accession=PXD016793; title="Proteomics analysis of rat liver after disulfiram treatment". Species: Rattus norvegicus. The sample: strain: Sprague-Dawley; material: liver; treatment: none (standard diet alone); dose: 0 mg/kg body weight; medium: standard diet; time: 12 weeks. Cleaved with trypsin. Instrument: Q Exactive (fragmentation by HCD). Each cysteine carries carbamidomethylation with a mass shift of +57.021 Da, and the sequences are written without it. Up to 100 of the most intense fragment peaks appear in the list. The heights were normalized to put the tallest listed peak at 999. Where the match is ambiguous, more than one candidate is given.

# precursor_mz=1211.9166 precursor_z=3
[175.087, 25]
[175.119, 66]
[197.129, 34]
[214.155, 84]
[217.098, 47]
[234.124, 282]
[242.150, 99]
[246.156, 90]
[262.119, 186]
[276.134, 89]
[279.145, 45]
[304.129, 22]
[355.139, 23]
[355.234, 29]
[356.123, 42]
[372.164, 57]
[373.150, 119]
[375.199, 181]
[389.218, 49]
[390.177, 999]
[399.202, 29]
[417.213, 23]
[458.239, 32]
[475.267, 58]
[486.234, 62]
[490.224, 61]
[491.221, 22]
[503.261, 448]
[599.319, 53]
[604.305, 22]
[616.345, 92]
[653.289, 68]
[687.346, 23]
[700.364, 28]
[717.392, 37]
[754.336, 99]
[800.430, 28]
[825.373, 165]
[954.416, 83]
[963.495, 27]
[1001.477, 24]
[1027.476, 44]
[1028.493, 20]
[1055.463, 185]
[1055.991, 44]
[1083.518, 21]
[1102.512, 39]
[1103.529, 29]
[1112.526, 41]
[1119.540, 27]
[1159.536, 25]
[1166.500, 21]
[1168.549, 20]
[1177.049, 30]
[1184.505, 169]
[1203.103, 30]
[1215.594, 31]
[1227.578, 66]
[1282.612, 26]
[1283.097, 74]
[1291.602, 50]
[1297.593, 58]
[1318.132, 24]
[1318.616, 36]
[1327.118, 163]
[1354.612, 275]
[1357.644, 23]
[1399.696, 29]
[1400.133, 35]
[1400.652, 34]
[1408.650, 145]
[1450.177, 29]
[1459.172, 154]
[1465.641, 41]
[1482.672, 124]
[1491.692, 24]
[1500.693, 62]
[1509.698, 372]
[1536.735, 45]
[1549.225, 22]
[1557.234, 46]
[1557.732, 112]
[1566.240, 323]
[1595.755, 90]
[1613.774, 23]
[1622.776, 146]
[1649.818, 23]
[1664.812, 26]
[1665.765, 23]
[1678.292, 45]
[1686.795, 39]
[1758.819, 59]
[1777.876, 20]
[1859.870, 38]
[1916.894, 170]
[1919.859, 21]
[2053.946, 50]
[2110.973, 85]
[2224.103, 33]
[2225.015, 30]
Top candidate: NFQIITTYAQTELGHGTYLQGLETEATYDEAR (confident)
Modified residues: none
Elemental formula: C160H241N41O56
Share of listed intensity explained: 87%
Bonds covered: 30 of 31
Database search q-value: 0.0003
From protein: Peroxisomal acyl-coenzyme A oxidase 2 (Acox2, P97562)
Position in protein: 144-175
Protein's organism: Rattus norvegicus
Order taken from the database: N1-F2
Interpreted peaks: 175.12 -> y1, 214.16 -> internal-QI-CO, 234.12 -> a2, 242.15 -> internal-QI, 246.16 -> y2, 262.12 -> b2, 276.13 -> internal-FQ, 355.23 -> internal-QII, 372.16 -> b3-H2O, 373.15 -> b3-NH3, 375.20 -> y3, 389.22 -> internal-FQI, 390.18 -> b3, 475.27 -> a4, 486.23 -> b4-NH3, 490.22 -> y4, 503.26 -> b4, 599.32 -> b5-NH3, 616.35 -> b5, 653.29 -> y5, 700.36 -> b6-NH3, 717.39 -> b6, 754.34 -> y6, 800.43 -> b7-H2O, 825.37 -> y7, 954.42 -> y8, 963.50 -> b8-H2O, 1027.48 -> y18 2+, 1055.46 -> y9, 1055.99 -> y19 2+, 1103.53 -> y20-H2O 2+, 1112.53 -> y20 2+, 1166.50 -> y10-H2O, 1177.05 -> y21 2+, 1184.51 -> y10, 1227.58 -> y22 2+, 1283.10 -> y23-NH3 2+, 1291.60 -> y23 2+, 1297.59 -> y11, 1318.62 -> y24-NH3 2+, 1327.12 -> y24 2+, 1354.61 -> y12, 1400.13 -> y25-NH3 2+, 1408.65 -> y25 2+, 1450.18 -> y26-H2O 2+, 1459.17 -> y26 2+, 1465.64 -> y13-NH3, 1482.67 -> y13, 1500.69 -> y27-H2O 2+, 1509.70 -> y27 2+, 1557.23 -> y28-H2O 2+, 1557.73 -> y28-NH3 2+, 1566.24 -> y28 2+, 1595.76 -> y14, 1613.77 -> y29-H2O 2+, 1622.78 -> y29 2+, 1678.29 -> y30-NH3 2+, 1758.82 -> y15, 1859.87 -> y16, 1916.89 -> y17, 2053.95 -> y18, 2110.97 -> y19